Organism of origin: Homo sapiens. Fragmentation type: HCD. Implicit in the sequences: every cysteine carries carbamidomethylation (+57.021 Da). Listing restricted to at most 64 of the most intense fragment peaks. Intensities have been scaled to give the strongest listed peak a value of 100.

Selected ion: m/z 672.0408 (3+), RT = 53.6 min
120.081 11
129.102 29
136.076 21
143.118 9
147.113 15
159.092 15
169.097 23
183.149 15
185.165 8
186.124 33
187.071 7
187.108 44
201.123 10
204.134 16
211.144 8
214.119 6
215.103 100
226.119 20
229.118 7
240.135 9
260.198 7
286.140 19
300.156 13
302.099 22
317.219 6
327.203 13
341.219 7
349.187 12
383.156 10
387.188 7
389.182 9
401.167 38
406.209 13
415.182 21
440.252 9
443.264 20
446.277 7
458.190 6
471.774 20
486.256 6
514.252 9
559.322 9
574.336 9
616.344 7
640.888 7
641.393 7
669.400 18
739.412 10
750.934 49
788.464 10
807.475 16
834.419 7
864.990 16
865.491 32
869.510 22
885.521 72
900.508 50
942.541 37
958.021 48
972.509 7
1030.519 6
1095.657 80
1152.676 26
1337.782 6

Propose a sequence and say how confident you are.
- VDADIYGKPIPTIQWIKG	very strong

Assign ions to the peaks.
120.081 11 ?
129.102 29 ?
136.076 21 imm Y
143.118 9 ?
147.113 15 ?
159.092 15 imm W
169.097 23 ?
183.149 15 int. PI-CO
185.165 8 ?
186.124 33 y2-H2O
187.071 7 int. DA
187.108 44 a2
201.123 10 int. DI-CO
204.134 16 y2
211.144 8 int. PI
214.119 6 ?
215.103 100 b2
226.119 20 ?
229.118 7 int. DI
240.135 9 ?
260.198 7 ?
286.140 19 b3
300.156 13 int. ADI
302.099 22 int. DAD
317.219 6 y3
327.203 13 ?
341.219 7 ?
349.187 12 int. YGK
383.156 10 b4-H2O
387.188 7 ?
389.182 9 ?
401.167 38 b4
406.209 13 ?
415.182 21 int. DADI
440.252 9 int. PTIQ
443.264 20 ?
446.277 7 ?
458.190 6 ?
471.774 20 y8++
486.256 6 a5
514.252 9 b5
559.322 9 ?
574.336 9 ?
616.344 7 ?
640.888 7 y11++
641.393 7 y11++ 13C
669.400 18 y12++
739.412 10 int. PTIQWI
750.934 49 y13++
788.464 10 ?
807.475 16 y14++
834.419 7 ?
864.990 16 y15++
865.491 32 y15++ 13C
869.510 22 ?
885.521 72 ?
900.508 50 y16++
942.541 37 y8
958.021 48 y17++
972.509 7 ?
1030.519 6 ?
1095.657 80 ?
1152.676 26 y10
1337.782 6 ?